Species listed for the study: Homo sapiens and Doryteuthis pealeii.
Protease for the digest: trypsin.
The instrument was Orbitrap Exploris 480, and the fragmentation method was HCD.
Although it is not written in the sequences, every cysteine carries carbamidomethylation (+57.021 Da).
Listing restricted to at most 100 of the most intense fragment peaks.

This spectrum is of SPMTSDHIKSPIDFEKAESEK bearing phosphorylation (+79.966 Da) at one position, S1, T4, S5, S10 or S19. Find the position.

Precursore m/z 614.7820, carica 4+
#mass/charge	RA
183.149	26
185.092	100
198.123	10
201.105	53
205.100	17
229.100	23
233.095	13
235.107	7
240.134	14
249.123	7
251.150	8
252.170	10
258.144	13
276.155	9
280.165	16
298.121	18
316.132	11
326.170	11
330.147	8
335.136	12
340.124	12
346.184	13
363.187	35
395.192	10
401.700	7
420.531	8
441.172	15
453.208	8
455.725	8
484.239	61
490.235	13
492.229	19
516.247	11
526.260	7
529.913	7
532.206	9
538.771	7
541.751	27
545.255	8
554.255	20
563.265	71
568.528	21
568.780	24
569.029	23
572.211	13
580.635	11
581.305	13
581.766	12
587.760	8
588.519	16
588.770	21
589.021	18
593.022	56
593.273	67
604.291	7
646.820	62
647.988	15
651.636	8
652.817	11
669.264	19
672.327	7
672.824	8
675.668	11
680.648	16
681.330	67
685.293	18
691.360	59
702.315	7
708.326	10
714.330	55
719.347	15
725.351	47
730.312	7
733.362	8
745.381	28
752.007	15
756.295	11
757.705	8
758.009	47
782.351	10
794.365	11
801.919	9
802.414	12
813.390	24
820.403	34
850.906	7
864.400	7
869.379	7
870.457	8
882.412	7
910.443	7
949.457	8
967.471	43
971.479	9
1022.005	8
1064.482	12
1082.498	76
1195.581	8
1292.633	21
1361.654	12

The modification sits at S10, so the peptide is SPMTSDHIKS(ph)PIDFEKAESEK. Fits S10, not S5: y16(3+) at 651.636, b7 at 756.295 and y13(2+) at 794.365. ion(s): y17(3+) at 680.648, b7 at 756.295 and y13(2+) at 794.365 | fits: S10 | does not fit: T4. A modification at S10 accounts for b2 at 185.092, y18(3+) at 714.330 and y19(3+) at 758.009, whereas one at S1 does not.

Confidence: confident, 99%
Fragment annotation:
- y2, 276.155
- y3, 363.187
- y4, 492.229
- y5, 563.265
- y6, 691.360
- y6(2+), 346.184
- y7, 820.403
- y8, 967.471
- y8(2+), 484.239
- y9, 1082.498
- y9(2+), 541.751
- y10, 1195.581
- y11, 1292.633
- y11(2+), 646.820
- y13(2+), 794.365
- y13(3+), 529.913
- y14(2+), 850.906
- y16(3+), 651.636
- y17(3+), 680.648
- y18(3+), 714.330
- y19(3+), 758.009
- y20(4+), 593.022
- b2, 185.092
- b3, 316.132
- b7, 756.295
- b8, 869.379
- y2-H2O, 258.144
- y5-H2O, 545.255
- y7-H2O(2+), 401.700
- y8-H2O, 949.457
- y9-H2O, 1064.482
- y12-H3PO4, 1361.654
- y12-H3PO4(2+), 681.330
- y13-H3PO4(2+), 745.381
- y14-H3PO4(2+), 801.919
- y15-H3PO4(2+), 870.457
- y17-H3PO4(2+), 971.479
- y18-H3PO4(2+), 1022.005
- b3-H2O, 298.121
- b9-H2O(2+), 490.235
- int. PM-CO, 201.105
- int. MT-CO, 205.100
- int. PM, 229.100
- int. MT, 233.095
- int. HI, 251.150
- int. PID, 326.170
- int. PMT, 330.147
- int. SDH, 340.124
- int. TSDH, 441.172
- int. SDHI, 453.208
- int. PMTSD, 532.206
- int. PMTSDH, 669.264
- y20(4+) iso1, 593.273
- y14-H3PO4(2+) iso1, 802.414